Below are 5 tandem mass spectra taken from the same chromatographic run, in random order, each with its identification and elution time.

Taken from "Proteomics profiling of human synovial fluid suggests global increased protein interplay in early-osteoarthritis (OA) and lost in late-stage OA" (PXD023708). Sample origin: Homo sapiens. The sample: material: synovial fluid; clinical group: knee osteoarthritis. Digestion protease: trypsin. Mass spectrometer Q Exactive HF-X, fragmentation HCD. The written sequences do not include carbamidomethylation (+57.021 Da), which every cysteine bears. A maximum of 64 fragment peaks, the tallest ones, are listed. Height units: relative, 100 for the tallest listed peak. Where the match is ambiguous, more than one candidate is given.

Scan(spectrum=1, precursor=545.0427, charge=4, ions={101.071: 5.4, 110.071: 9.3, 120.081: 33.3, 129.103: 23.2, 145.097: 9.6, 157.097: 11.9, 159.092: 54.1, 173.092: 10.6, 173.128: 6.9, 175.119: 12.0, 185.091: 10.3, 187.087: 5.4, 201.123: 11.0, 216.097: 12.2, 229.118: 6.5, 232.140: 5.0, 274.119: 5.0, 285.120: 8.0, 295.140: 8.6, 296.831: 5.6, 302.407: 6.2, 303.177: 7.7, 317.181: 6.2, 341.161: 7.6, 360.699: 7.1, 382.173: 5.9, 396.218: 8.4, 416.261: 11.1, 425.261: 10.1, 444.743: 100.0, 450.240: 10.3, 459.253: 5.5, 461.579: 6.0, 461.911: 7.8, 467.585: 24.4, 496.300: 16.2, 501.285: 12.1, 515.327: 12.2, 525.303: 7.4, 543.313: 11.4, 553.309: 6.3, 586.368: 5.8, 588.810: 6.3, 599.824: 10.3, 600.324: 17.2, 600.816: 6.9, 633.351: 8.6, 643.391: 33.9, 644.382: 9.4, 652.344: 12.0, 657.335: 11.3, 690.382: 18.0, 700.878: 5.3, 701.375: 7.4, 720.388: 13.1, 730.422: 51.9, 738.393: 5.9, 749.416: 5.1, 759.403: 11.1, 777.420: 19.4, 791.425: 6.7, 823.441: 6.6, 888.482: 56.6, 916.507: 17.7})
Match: KVDLSFSPSQSLPASHAHLR [very high]
Annotated peaks:
m/z 101.071: immonium Q
m/z 110.071: immonium H
m/z 120.081: immonium F
m/z 157.097: int(SP-CO)
m/z 173.128: int(LS-CO)
m/z 175.119: y1
m/z 185.091: int(SP)
m/z 201.123: int(LS)
m/z 216.097: int(SQ)
m/z 229.118: int(DL)
m/z 296.831: y8(3+)
m/z 317.181: y5(2+)
m/z 360.699: y6(2+)
m/z 396.218: y7(2+)
m/z 425.261: y3
m/z 444.743: y8(2+)
m/z 467.585: y13(3+)
m/z 496.300: y4
m/z 501.285: y9(2+)
m/z 525.303: b5-H2O
m/z 543.313: b5
m/z 599.824: y11-H2O(2+)
m/z 600.324: y11-NH3(2+)
m/z 633.351: y5
m/z 652.344: y12(2+)
m/z 690.382: b6
m/z 700.878: y13(2+)
m/z 701.375: y13(2+) M+1
m/z 720.388: y6
m/z 749.416: a7
m/z 759.403: b7-H2O
m/z 777.420: b7
m/z 791.425: y7
m/z 888.482: y8
tR = 47.0 min

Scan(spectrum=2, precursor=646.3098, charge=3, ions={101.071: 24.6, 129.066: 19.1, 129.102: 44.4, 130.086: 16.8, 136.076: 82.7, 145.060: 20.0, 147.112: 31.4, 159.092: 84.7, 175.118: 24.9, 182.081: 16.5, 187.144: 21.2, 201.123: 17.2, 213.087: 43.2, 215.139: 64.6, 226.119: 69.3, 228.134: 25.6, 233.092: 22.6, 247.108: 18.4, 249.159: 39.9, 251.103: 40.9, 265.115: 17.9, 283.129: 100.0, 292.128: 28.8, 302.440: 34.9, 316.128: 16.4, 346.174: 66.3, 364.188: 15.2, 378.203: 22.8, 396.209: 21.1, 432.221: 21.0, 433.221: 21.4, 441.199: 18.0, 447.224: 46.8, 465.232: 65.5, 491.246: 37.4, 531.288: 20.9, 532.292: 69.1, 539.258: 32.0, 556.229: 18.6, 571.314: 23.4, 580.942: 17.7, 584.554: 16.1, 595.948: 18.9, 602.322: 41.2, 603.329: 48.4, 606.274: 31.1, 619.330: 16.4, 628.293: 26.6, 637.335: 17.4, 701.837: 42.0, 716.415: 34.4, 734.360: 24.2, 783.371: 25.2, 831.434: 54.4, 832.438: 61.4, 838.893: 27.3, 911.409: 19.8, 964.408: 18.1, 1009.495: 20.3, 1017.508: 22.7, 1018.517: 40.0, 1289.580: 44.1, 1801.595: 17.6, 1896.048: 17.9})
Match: GSVQYLPDLDDKN[Deamidated]SQEK [very high]
Annotated peaks:
m/z 101.071: immonium Q
m/z 129.102: y1-H2O
m/z 130.086: y1-NH3
m/z 136.076: immonium Y
m/z 145.060: b2
m/z 147.112: y1
m/z 226.119: b3-H2O
m/z 441.199: int(PDLD)
m/z 491.246: y4
m/z 539.258: y9(2+)
m/z 606.274: y5
m/z 701.837: y12(2+)
m/z 734.360: y6
m/z 783.371: y13(2+)
m/z 838.893: y14-NH3(2+)
m/z 964.408: y8
m/z 1289.580: y11
tR = 49.3 min

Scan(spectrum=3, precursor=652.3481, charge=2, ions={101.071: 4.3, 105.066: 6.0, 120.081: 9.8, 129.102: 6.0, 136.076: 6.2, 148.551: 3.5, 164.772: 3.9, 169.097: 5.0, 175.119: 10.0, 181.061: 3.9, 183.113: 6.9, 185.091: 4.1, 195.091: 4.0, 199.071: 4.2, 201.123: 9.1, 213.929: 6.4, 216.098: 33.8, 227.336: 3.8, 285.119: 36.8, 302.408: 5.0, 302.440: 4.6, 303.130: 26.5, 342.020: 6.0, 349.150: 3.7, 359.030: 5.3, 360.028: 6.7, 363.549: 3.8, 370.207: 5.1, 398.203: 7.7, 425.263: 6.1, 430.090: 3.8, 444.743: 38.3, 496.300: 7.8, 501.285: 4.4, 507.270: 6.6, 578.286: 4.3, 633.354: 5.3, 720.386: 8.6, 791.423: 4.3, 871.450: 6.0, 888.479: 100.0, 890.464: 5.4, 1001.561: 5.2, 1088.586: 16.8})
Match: SQSLPASHAHLR [very high]
Annotated peaks:
m/z 101.071: immonium Q
m/z 169.097: int(PA)
m/z 175.119: y1
m/z 183.113: int(SL-H2O)
m/z 199.071: b2-NH3
m/z 201.123: int(SL)
m/z 216.098: b2
m/z 285.119: b3-H2O
m/z 303.130: b3
m/z 398.203: b4-H2O
m/z 425.263: y3
m/z 444.743: y8(2+)
m/z 496.300: y4
m/z 501.285: y9(2+)
m/z 633.354: y5
m/z 720.386: y6
m/z 791.423: y7
m/z 871.450: y8-NH3
m/z 888.479: y8
m/z 1001.561: y9
m/z 1088.586: y10
tR = 56.2 min

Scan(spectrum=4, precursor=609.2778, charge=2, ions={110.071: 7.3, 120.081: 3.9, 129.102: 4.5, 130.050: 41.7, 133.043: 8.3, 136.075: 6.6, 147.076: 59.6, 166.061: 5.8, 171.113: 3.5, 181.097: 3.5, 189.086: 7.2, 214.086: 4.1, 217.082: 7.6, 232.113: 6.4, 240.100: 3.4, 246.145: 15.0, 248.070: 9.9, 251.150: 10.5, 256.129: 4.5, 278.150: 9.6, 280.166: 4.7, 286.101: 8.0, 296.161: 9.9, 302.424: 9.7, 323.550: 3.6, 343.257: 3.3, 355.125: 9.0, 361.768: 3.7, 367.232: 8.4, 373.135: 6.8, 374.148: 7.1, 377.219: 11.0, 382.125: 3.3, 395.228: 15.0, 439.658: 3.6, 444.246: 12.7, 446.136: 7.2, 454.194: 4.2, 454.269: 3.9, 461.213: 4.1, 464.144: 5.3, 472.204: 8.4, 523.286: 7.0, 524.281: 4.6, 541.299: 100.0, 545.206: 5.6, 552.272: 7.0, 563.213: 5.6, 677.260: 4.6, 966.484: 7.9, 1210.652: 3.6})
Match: DTSCVNPPTVQ [very high]
Annotated peaks:
m/z 130.050: y1-NH3
m/z 133.043: immonium C(cam)
m/z 147.076: y1
m/z 189.086: a2
m/z 217.082: b2
m/z 246.145: y2
m/z 248.070: int(SC)
m/z 278.150: int(PPT-H2O)
m/z 286.101: b3-H2O
m/z 296.161: int(PPT)
m/z 374.148: int(CVN)
m/z 395.228: int(PPTV)
m/z 444.246: y4
m/z 446.136: b4-H2O
m/z 464.144: b4
m/z 523.286: y5-H2O
m/z 541.299: y5
m/z 545.206: b5-H2O
m/z 563.213: b5
m/z 677.260: b6
tR = 39.5 min

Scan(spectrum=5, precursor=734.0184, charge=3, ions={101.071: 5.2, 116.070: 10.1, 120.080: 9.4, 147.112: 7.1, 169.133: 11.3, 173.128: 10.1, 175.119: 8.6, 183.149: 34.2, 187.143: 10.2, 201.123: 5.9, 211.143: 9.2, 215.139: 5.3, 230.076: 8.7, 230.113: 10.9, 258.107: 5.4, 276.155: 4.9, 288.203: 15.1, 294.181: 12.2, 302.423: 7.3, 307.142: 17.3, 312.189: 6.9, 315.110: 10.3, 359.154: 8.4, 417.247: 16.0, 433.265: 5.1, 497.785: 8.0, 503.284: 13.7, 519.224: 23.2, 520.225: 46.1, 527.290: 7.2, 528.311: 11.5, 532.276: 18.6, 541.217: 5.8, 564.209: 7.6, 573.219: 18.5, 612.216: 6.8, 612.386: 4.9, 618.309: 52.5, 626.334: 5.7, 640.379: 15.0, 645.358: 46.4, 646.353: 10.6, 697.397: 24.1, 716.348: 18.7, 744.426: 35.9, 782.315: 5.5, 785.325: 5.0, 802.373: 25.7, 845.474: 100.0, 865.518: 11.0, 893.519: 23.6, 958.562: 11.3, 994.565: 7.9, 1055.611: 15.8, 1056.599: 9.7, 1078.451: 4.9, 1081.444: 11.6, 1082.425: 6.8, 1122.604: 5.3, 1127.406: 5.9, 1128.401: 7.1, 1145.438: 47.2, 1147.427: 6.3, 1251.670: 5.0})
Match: M[Oxidation]TDGLHNMGGDPITVIDEIR [high] / MTDGLHNM[Oxidation]GGDPITVIDEIR [very low]
Annotated peaks for the leading candidate:
m/z 175.119: y1
m/z 230.076: int(GGD)
m/z 288.203: y2
m/z 417.247: y3
m/z 528.311: y9(2+)
m/z 532.276: y4
m/z 573.219: b11(2+)
m/z 645.358: y5
m/z 744.426: y6
m/z 785.325: b7
m/z 845.474: y7
m/z 958.562: y8
m/z 1055.611: y9
m/z 1081.444: b11-CH4SO
m/z 1128.401: b11-NH3
m/z 1145.438: b11
tR = 88.0 min